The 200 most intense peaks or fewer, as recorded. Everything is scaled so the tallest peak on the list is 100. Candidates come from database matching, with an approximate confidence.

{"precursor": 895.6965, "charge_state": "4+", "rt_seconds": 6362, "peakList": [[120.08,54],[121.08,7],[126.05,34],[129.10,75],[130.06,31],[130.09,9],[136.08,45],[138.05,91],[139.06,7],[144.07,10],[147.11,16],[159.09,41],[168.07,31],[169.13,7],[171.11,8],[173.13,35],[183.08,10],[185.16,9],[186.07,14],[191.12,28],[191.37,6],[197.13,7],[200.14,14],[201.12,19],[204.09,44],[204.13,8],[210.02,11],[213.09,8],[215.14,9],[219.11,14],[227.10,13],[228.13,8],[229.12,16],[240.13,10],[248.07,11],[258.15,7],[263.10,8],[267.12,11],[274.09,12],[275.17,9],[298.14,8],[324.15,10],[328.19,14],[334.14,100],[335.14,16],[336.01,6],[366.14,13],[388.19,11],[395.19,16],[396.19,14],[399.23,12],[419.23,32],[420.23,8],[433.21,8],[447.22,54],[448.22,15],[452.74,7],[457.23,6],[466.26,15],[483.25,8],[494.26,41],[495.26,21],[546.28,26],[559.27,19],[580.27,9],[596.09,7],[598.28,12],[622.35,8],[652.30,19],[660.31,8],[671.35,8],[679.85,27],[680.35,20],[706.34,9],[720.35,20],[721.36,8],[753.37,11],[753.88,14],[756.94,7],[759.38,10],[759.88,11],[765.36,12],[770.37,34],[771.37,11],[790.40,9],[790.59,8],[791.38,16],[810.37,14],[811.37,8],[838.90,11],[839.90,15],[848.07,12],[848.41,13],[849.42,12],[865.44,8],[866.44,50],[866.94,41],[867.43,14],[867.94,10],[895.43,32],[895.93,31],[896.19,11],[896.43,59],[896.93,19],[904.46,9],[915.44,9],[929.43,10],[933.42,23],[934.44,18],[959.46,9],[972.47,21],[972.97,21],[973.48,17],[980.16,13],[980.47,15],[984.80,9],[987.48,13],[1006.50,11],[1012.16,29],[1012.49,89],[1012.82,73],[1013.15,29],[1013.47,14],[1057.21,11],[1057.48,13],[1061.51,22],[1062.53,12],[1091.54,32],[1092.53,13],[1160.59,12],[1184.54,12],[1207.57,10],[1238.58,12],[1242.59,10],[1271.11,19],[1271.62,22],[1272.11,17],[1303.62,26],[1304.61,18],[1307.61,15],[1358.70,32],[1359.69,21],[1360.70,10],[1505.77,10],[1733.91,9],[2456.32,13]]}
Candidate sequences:
1. AFDLVPPEAVPEQKDPDPEFPTVKYPNPEEGK 99%
Mods: none
Theoretical neutral mass: 3578.7457 Da
Precursor error: +3.1 ppm
Bonds covered: 18 of 31
Protein: Phosphopentomutase (PGM2, Q96G03)
Protein positions: 269-300
Stretches of unproven order: A1-F2, P6-E8, A9-V10, P11-D15, P18-E19, P21-T22, P26-N27, P28-E30
Peak annotations: Imm-F = 120.08 | Imm-F M+1 = 121.08 | y1-H2O = 129.10 | y1-NH3 = 130.09 | Imm-Y = 136.08 | y1 = 147.11 | a2 = 191.12 | y2 = 204.13 | b2 = 219.11 | PEA internal = 298.14 | PPE internal = 324.15 | DLV internal = 328.19 | b3 = 334.14 | b3 M+1 = 335.14 | PPEA internal = 395.19 | a4 = 419.23 | a4 M+1 = 420.23 | b4 = 447.22 | b4 M+1 = 448.22 | PPEAV internal = 494.26 | PPEAV internal M+1 = 495.26 | b5 = 546.28 | y5 = 559.27 | PEQKD internal = 598.28 | y12-NH3²⁺ = 671.35 | y12²⁺ = 679.85 | y12²⁺ M+1 = 680.35 | y13²⁺ = 753.37 | y13²⁺ M+1 = 753.88 | y7 = 770.37 | y7 M+1 = 771.37 | y15²⁺ = 866.44 | y15²⁺ M+1 = 866.94 | y24³⁺ = 904.46 | y16-NH3²⁺ = 915.44 | y8 = 933.42 | y8 M+1 = 934.44 | y17²⁺ = 972.47 | y17²⁺ M+1 = 972.97 | y17²⁺ M+2 = 973.48 | y27³⁺ = 1012.16 | y27³⁺ M+1 = 1012.49 | y27³⁺ M+2 = 1012.82 | y27³⁺ M+3 = 1013.15 | y9 = 1061.51 | y10 = 1160.59 | y22²⁺ = 1271.11 | y22²⁺ M+1 = 1271.62 | y22²⁺ M+2 = 1272.11 | y12 = 1358.70 | y12 M+1 = 1359.69 | y12 M+2 = 1360.70 | y13 = 1505.77 | b16 = 1733.91

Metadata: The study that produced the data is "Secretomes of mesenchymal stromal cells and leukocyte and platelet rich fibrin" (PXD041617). Source organism: Homo sapiens. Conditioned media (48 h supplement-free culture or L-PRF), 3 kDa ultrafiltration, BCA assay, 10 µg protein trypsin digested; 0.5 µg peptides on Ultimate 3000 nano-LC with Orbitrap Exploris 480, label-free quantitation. Digestion enzyme: trypsin. Frag. method: HCD.